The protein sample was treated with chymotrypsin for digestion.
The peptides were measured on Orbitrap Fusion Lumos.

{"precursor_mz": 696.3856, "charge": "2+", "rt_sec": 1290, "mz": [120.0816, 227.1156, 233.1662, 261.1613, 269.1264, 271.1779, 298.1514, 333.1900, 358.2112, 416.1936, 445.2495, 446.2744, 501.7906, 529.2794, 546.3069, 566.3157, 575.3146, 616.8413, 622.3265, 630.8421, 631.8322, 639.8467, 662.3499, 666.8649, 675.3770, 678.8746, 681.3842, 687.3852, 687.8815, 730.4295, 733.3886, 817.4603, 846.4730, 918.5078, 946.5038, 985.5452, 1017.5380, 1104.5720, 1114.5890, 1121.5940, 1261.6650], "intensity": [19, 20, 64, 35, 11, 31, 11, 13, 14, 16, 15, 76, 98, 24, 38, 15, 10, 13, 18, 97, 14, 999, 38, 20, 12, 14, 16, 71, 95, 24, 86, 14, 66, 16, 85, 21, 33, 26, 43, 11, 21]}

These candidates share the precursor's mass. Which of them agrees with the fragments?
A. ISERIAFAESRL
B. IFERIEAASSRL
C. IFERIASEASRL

Answer: C (IFERIASEASRL). b and y ions matched: 6 for A, 10 for B and 16 for C.

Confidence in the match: 0.99
Labelled peaks:
y4: 446.27
y5: 575.31
y6: 662.35
y7: 733.39
y8: 846.47
y9^2: 501.79
y10^2: 566.32
y11^2: 639.85
b2: 261.16
b4: 546.31
b6: 730.43
b7: 817.46
b8: 946.50
b9: 1017.54
b10: 1104.57
b11^2: 630.84
y2-NH3: 271.18
y3-NH3: 358.21
y9-NH3: 985.55
y10-NH3: 1114.59
y11-NH3: 1261.67
b4-NH3: 529.28
b11-NH3^2: 622.33
a2: 233.17
a8: 918.51
prec-H2O^2: 687.39
prec-NH3^2: 687.88
imm. F: 120.08